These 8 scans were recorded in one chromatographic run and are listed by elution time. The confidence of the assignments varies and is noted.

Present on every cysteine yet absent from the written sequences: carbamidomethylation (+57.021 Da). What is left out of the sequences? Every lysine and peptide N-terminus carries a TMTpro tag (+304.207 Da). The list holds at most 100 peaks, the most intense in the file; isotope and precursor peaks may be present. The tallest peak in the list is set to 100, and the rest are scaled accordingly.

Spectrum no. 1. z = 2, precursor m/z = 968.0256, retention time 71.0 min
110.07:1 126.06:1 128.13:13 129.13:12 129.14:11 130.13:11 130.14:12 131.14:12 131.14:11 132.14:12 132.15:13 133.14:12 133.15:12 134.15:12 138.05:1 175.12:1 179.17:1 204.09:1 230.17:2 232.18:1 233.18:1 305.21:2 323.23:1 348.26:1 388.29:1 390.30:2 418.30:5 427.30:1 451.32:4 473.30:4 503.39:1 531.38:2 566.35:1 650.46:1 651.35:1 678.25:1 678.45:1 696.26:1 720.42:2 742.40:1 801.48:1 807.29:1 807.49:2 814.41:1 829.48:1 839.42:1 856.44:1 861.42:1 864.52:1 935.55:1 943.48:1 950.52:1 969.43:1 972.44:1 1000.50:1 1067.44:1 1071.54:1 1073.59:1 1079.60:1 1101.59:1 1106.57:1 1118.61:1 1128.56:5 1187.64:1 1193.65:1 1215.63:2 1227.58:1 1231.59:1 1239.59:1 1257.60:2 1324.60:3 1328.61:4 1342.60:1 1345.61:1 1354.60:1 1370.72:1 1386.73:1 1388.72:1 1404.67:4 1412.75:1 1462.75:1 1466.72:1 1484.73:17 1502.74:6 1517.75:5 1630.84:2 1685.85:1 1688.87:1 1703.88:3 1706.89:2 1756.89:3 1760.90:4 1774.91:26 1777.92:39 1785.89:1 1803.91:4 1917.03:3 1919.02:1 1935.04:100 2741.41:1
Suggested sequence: no reliable match

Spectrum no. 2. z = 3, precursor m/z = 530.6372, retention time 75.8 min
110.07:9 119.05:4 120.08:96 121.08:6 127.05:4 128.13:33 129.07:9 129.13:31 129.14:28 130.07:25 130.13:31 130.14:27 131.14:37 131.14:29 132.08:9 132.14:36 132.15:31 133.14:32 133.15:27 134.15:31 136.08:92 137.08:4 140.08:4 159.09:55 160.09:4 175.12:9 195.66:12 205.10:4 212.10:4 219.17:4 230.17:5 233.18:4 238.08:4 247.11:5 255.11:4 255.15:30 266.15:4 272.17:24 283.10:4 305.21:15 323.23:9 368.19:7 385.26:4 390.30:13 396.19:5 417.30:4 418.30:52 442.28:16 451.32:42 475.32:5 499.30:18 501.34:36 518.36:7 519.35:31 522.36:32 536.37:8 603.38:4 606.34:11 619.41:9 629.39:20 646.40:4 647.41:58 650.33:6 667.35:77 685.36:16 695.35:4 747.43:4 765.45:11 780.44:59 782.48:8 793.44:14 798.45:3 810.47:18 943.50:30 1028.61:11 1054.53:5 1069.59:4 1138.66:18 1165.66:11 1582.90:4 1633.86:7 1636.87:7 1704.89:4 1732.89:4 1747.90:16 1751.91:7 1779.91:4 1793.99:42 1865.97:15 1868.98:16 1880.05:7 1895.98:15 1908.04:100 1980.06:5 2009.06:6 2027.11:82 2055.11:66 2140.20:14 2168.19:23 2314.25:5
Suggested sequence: ITQYLD(-18.01)AGGIPR 0.90
Calculated monoisotopic mass: 1588.8898 Da; Taxon: Rattus norvegicus
Explained peaks: tag reporter at 128.13; tag reporter at 129.13; tag reporter at 129.14; tag reporter at 130.13; tag reporter at 130.14; tag reporter at 131.14; tag reporter at 131.14; tag reporter at 132.14; tag reporter at 132.15; tag reporter at 133.14; tag reporter at 133.15; tag reporter at 134.15; imm Y at 136.08; imm Y+i at 137.08; y1 at 175.12; y2-17 at 255.15; y2 at 272.17; int. D(-18.01)AGG at 283.10; whole tag at 305.21; y3 at 385.26; a1 at 390.30; b1 at 418.30; y4 at 442.28; y5 at 499.30; b2-18 at 501.34; b2 at 519.35; a3 at 619.41; b3-18 at 629.39; b3 at 647.41; y7-17 at 650.33; y7 at 667.35; y8 at 780.44; a4 at 782.48; b4-17 at 793.44; b4 at 810.47; y9 at 943.50; y10-17 at 1054.53

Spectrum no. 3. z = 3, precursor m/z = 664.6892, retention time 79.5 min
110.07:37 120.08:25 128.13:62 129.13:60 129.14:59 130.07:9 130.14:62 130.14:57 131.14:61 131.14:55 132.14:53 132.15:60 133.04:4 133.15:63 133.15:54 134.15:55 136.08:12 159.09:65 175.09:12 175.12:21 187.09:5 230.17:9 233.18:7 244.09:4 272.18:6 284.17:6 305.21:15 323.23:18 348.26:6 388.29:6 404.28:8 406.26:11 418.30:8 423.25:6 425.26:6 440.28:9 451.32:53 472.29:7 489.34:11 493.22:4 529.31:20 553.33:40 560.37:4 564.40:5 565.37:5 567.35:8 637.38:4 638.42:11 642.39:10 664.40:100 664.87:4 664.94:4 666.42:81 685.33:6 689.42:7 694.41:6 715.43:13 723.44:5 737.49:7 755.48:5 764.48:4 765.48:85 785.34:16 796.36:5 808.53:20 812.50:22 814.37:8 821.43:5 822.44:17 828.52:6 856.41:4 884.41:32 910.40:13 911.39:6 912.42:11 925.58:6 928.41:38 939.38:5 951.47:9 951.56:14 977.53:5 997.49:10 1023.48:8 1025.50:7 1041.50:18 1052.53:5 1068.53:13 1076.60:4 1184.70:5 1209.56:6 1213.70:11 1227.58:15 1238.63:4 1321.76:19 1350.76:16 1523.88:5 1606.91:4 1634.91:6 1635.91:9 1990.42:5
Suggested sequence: TFLVWINEEDH(+15.99)LR 0.60; something unlisted 0.40
Explained peaks: imm H at 110.07; imm F at 120.08; tag reporter at 128.13; tag reporter at 129.13; tag reporter at 129.14; tag reporter at 130.14; tag reporter at 130.14; tag reporter at 131.14; tag reporter at 131.14; tag reporter at 132.14; tag reporter at 132.15; tag reporter at 133.15; tag reporter at 133.15; tag reporter at 134.15; imm W at 159.09; y1 at 175.12; int. NE at 244.09; whole tag at 305.21; b1 at 406.26; y3-18 at 423.25; b2 at 553.33; a3 at 638.42; b3 at 666.42; y5 at 685.33; a4 at 737.49; b4 at 765.48; y6-18 at 796.36; y6 at 814.37; y7-18 at 910.40; y7-17 at 911.39; y7 at 928.41; b5 at 951.56; y8-18 at 1023.48; y8 at 1041.50; y9-18 at 1209.56; y9 at 1227.58

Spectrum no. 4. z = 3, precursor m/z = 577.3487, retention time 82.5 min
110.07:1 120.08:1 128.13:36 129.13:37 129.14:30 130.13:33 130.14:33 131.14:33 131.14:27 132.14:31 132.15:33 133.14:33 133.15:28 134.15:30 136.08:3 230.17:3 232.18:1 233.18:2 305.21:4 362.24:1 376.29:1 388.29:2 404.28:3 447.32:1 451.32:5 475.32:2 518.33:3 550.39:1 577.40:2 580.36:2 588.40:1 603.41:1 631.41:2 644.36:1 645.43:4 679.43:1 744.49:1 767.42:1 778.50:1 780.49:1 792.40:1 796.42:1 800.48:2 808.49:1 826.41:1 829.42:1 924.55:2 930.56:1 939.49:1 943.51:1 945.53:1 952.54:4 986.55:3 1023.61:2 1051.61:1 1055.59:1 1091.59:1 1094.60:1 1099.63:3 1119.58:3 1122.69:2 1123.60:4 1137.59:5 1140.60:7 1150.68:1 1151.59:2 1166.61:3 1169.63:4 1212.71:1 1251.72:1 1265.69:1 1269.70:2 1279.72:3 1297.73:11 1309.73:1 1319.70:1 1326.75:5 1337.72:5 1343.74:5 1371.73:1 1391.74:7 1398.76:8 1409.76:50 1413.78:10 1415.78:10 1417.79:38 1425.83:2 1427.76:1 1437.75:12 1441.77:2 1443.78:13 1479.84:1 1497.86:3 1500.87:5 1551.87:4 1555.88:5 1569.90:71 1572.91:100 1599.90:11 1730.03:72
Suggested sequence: VNILGEVVEK with a sodium ion in place of a proton (+21.982 Da) (unlocalised) 0.40; something unlisted 0.60
Explained peaks: tag reporter at 128.13; tag reporter at 129.13; tag reporter at 129.14; tag reporter at 130.13; tag reporter at 130.14; tag reporter at 131.14; tag reporter at 131.14; tag reporter at 132.14; tag reporter at 132.15; tag reporter at 133.14; tag reporter at 133.15; tag reporter at 134.15; whole tag at 305.21; a1 at 376.29; b1 at 404.28; y1 at 451.32; b2 at 518.33; y2 at 580.36; a3 at 603.41; b3 at 631.41; y3 at 679.43; b4 at 744.49; y4 at 778.50; a6 at 924.55; b6 at 952.54; y6 at 986.55; a7 at 1023.61; b7 at 1051.61; y7 at 1099.63; a8 at 1122.69; b8 at 1150.68; y8 at 1212.71; a9 at 1251.72; b9 at 1279.72; y9-17 at 1309.73; y9 at 1326.75; p at 1730.03

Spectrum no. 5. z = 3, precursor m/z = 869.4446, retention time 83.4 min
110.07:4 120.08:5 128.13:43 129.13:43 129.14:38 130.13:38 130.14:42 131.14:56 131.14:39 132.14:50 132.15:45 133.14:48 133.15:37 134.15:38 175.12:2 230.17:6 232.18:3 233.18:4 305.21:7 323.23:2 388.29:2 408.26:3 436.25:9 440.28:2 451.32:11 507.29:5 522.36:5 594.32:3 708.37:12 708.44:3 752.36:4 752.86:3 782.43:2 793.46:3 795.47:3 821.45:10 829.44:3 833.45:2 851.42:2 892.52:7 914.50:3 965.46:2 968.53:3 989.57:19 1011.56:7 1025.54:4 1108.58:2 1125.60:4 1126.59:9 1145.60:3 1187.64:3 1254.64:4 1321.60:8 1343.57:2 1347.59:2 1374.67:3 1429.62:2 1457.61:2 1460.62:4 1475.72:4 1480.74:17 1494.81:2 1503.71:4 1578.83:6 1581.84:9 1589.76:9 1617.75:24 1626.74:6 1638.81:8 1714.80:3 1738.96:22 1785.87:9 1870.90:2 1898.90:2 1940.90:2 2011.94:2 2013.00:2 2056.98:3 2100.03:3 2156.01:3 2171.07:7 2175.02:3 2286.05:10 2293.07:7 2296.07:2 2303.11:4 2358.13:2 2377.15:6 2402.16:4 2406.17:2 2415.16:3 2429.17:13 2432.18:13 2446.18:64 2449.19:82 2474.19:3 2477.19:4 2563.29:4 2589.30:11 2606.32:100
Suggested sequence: MASNIFGTPEENPPSWAK with a sodium ion in place of a proton (+21.982 Da); the site is not settled 0.90
Taxon: Rattus norvegicus
Explained peaks: imm F at 120.08; tag reporter at 128.13; tag reporter at 129.13; tag reporter at 129.14; tag reporter at 130.13; tag reporter at 130.14; tag reporter at 131.14; tag reporter at 131.14; tag reporter at 132.14; tag reporter at 132.15; tag reporter at 133.14; tag reporter at 133.15; tag reporter at 134.15; whole tag at 305.21; a1 at 408.26; b1 at 436.25; y1 at 451.32; b2 at 507.29; y2 at 522.36; b3 at 594.32; b4 at 708.37; y3 at 708.44; a5 at 793.46; y4 at 795.47; b5 at 821.45; y5 at 892.52; b6 at 968.53; y6 at 989.57; b7 at 1025.54; b8-18 at 1108.58; b8 at 1126.59; b10 at 1374.67; a11 at 1475.72; y10 at 1480.74; b11 at 1503.71; a12 at 1589.76; b12 at 1617.75; y12 at 1638.81; b13 at 1714.80; y13 at 1785.87; a15 at 1870.90; b15 at 1898.90; y15 at 2013.00; y16 at 2100.03; b17 at 2156.01; y17 at 2171.07; p at 2606.32

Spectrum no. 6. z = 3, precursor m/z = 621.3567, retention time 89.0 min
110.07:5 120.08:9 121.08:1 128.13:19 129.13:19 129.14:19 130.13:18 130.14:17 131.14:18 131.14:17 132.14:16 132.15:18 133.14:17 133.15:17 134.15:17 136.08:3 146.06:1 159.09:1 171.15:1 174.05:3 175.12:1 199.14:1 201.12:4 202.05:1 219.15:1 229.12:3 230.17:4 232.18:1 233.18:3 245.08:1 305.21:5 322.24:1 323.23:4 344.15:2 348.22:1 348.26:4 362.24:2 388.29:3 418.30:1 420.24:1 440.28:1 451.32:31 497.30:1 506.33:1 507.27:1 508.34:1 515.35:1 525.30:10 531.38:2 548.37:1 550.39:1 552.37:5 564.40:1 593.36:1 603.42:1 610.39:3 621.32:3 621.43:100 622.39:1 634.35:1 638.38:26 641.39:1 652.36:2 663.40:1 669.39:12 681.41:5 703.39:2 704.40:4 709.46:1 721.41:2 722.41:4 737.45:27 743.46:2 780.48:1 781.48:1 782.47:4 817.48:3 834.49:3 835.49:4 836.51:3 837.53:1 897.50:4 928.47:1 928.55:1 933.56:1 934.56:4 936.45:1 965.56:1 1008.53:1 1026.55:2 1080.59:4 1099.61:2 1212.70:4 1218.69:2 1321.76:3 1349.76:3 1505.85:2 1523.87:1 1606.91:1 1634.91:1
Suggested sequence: GYIVVEDLW(+31.99)K 0.90
Calculated monoisotopic mass: 1861.0482 Da; Taxon: Rattus norvegicus
Explained peaks: tag reporter at 128.13; tag reporter at 129.13; tag reporter at 129.14; tag reporter at 130.13; tag reporter at 130.14; tag reporter at 131.14; tag reporter at 131.14; tag reporter at 132.14; tag reporter at 132.15; tag reporter at 133.14; tag reporter at 133.15; tag reporter at 134.15; imm Y at 136.08; imm W at 159.09; int. VV-28 at 171.15; int. VV at 199.14; int. VE-28 at 201.12; int. VE at 229.12; int. ED at 245.08; whole tag at 305.21; int. VED at 344.15; b1 at 362.24; y1 at 451.32; a2 at 497.30; b2 at 525.30; a3 at 610.39; b3 at 638.38; y2-17 at 652.36; y2 at 669.39; a4 at 709.46; b4 at 737.45; y3 at 782.47; y4 at 897.50; b6 at 965.56; y5-18 at 1008.53; y5 at 1026.55; b7 at 1080.59

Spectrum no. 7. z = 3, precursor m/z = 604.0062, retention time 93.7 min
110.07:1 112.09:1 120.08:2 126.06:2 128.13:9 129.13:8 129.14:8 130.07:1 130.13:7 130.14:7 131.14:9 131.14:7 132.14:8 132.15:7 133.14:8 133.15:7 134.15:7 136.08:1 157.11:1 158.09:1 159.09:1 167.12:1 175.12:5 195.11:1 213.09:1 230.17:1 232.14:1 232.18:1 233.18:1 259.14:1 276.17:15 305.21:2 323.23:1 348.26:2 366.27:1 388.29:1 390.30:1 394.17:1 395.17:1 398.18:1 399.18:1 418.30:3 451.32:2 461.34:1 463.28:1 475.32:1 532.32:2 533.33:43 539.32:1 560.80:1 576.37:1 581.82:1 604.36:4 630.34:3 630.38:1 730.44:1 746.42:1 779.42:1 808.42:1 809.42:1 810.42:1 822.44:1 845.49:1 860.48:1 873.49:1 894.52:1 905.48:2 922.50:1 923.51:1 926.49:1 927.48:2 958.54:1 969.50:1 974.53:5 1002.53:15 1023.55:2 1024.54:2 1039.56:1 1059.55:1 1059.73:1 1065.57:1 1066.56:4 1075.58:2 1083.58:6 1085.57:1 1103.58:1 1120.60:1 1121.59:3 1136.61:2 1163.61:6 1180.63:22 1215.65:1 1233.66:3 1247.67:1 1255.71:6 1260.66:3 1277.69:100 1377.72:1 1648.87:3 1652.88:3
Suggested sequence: LDPPPFSLIVETR and a sodium ion in place of a proton (+21.982 Da), position not fixed by the fragments 0.90
Taxon: Rattus norvegicus
Explained peaks: imm R-17 at 112.09; imm F at 120.08; tag reporter at 128.13; tag reporter at 129.13; tag reporter at 129.14; tag reporter at 130.13; tag reporter at 130.14; tag reporter at 131.14; tag reporter at 131.14; tag reporter at 132.14; tag reporter at 132.15; tag reporter at 133.14; tag reporter at 133.15; tag reporter at 134.15; y1-18 at 157.11; y1-17 at 158.09; int. PP-28 at 167.12; y1 at 175.12; int. PP at 195.11; int. DP at 213.09; y2-17 at 259.14; y2 at 276.17; whole tag at 305.21; a1 at 390.30; b1 at 418.30; b2 at 533.33; y10-18^2 at 581.82; y11-18^2 at 630.34; b3 at 630.38; y7-17 at 822.44; y8-17 at 969.50; y9-18 at 1065.57; y9-17 at 1066.56; y9 at 1083.58; y10-17 at 1163.61; y10 at 1180.63; y11-17 at 1260.66; y11 at 1277.69

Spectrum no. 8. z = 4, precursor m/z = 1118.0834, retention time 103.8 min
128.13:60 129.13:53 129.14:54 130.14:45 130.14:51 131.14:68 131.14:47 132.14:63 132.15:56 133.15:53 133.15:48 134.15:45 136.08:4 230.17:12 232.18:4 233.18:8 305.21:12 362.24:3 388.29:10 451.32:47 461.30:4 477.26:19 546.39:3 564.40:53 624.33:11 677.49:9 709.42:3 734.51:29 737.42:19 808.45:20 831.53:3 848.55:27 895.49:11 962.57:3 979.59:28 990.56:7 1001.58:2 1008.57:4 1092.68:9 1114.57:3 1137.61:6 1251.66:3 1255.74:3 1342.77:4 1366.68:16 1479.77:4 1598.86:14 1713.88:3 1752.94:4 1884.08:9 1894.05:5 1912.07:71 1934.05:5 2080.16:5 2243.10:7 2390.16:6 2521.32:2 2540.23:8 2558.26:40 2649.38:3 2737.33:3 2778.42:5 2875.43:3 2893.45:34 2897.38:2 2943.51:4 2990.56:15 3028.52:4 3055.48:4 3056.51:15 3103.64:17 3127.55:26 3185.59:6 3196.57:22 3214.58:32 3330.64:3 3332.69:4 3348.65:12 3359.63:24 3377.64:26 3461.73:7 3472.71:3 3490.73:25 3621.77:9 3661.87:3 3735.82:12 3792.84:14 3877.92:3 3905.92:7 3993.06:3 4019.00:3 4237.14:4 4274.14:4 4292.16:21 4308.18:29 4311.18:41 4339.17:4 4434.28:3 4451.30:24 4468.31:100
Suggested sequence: no reliable match

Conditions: The biological source of the sample is Rattus norvegicus. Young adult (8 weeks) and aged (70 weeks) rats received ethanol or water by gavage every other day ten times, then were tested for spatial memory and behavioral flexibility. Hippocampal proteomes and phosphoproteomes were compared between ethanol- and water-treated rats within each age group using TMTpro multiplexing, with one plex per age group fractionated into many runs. Experimental condition: material: hippocampus; time: aged (70 weeks old at start); tmt mix: ethanol gavage and water gavage rats; fraction: 8. Digest: trypsin. The instrument used was Q Exactive HF.